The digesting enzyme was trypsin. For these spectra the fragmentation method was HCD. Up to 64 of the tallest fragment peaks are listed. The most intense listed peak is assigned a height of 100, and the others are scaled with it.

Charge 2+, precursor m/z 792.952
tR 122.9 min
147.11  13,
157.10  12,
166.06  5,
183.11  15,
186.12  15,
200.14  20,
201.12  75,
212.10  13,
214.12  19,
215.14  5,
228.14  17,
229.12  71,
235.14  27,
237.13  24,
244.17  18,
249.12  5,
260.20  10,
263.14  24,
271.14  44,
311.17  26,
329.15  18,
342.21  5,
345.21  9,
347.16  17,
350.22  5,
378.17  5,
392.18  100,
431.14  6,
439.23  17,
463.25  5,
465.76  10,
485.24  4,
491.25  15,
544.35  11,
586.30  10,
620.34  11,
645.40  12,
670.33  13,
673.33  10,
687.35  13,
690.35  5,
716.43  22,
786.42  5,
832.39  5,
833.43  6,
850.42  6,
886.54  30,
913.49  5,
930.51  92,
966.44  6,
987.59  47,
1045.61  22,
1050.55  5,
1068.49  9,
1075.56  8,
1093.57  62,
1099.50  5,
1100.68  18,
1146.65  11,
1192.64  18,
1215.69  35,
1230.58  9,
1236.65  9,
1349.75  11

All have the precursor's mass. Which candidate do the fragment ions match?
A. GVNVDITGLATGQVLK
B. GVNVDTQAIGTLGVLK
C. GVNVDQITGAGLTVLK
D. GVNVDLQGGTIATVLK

The answer is A, GVNVDITGLATGQVLK. The counts of b and y ions that match are 12 for A, 7 for B, 7 for C and 8 for D.

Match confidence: high, 99%
Peak annotations: y1 at 147.11; b2 at 157.10; y2 at 260.20; b3 at 271.14; int(NVD) at 329.15; b5 at 485.24; y5 at 544.35; y6 at 645.40; y7 at 716.43; y9 at 886.54; y10 at 987.59; y11 at 1100.68; y12 at 1215.69
Probable co-eluting peptide: DIYVYPNVQFTPK (2+), giving b2 at 229.12; y2 at 244.17; y3 at 345.21; b3 at 392.18; b4 at 491.25; y5 at 620.34; y8 at 930.51; y9 at 1093.57; y10 at 1192.64